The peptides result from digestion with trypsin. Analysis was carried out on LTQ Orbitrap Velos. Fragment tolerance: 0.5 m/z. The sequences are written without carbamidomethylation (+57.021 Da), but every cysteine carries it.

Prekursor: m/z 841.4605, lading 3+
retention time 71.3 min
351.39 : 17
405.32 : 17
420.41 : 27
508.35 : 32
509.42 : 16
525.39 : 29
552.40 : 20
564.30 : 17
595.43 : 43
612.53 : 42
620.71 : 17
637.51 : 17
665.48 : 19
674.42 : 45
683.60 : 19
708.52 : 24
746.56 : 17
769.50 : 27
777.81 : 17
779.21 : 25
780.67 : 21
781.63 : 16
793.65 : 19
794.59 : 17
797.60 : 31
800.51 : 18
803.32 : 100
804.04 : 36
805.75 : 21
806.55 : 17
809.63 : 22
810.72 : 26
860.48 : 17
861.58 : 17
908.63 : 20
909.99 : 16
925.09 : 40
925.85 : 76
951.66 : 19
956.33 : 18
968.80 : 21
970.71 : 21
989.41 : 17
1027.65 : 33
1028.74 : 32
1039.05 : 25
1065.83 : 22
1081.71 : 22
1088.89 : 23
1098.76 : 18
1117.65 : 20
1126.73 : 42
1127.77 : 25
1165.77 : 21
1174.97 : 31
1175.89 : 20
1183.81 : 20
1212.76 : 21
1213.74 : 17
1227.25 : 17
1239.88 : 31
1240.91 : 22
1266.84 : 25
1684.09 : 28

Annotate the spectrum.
[(420.41, "y7²⁺"), (525.39, "y4"), (595.43, "y5-NH3"), (612.53, "y5"), (620.71, "b12²⁺"), (674.42, "b6"), (708.52, "y6-NH3"), (803.32, "y22³⁺"), (925.09, "y17²⁺"), (951.66, "y8-NH3"), (956.33, "b18²⁺"), (968.80, "y8"), (970.71, "b9"), (1027.65, "b10"), (1081.71, "y9"), (1126.73, "b11"), (1127.77, "b11 iso1"), (1165.77, "y10-NH3 or b22-H2O²⁺"), (1174.97, "b22²⁺"), (1239.88, "b12"), (1240.91, "b12 iso1"), (1266.84, "y11-NH3"), (1684.09, "b16")]

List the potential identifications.
  DTLTSRPAQGVITTLENISPPRR, probability 99%